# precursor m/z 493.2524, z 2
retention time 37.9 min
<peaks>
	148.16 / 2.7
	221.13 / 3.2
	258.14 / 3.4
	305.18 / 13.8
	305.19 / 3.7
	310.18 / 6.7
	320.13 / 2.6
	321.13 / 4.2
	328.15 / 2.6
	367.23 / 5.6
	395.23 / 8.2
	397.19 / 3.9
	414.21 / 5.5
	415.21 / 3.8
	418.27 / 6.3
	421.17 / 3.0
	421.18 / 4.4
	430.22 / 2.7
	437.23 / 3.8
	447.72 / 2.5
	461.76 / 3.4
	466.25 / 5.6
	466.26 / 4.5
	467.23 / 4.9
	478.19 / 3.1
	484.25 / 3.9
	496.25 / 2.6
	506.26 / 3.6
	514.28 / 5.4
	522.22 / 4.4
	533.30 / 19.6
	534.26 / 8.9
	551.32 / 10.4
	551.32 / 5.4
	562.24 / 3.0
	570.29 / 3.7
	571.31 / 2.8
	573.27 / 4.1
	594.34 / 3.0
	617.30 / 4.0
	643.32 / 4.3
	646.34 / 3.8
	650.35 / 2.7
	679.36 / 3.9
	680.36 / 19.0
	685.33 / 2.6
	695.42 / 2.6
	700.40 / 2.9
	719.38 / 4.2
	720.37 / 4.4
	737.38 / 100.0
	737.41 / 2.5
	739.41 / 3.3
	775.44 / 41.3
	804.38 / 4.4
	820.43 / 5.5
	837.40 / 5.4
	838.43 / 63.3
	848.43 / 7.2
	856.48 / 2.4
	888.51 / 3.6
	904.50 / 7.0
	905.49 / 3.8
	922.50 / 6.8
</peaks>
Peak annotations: 737.38 y7 | 838.43 y8 | 533.30 y5 | 680.36 y6 | 305.18 y3 | 418.27 y4 | 820.43 y8-H2O | 719.38 y7-H2O | 484.25 p-H2O 2+ | 258.14 y5-H2O 2+ | 221.13 a2 | 320.13 internal GFD
ID: FTGFDITGK
How sure: very strong, 99%
Next best: n/a
PTMs: none
Calculated mass: 984.4916 Da
Precursor error: -1.4 ppm
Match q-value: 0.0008
Protein match: Lysine--tRNA ligase (lysS, A0A3M7L707)
Location: 330-338
Observed mass: 984.490 Da
Residues whose order the peaks leave open: T7-K9

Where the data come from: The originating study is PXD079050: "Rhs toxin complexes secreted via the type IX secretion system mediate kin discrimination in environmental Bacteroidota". Material from Chryseobacterium nematophagum was analysed. Experimental condition: material: culture supernatant (secreted proteins); time: overnight culture; extract: TCA precipitation. The enzyme used for digestion was trypsin. The spectra were recorded on timsTOF HT.